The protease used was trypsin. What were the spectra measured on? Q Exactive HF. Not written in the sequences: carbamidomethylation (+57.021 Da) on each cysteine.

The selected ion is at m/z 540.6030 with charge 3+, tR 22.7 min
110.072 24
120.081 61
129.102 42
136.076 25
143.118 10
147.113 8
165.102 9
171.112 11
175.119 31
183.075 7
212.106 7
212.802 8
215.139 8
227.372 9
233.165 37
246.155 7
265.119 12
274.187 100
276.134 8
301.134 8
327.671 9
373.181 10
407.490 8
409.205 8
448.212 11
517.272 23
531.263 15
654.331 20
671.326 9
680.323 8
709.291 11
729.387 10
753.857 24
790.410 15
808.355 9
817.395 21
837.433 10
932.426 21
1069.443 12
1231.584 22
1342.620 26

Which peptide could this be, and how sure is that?
IFQGNKDYHQDVR (firm)

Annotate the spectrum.
110.072 -> H immonium, 120.081 -> F immonium, 136.076 -> Y immonium, 175.119 -> y1, 233.165 -> a2, 274.187 -> y2, 276.134 -> internal FQ, 327.671 -> y5++, 409.205 -> y6++, 517.272 -> y4, 654.331 -> y5, 680.323 -> y11++, 753.857 -> y12++, 817.395 -> y6, 932.426 -> y7, 1231.584 -> b10, 1342.620 -> y11-NH3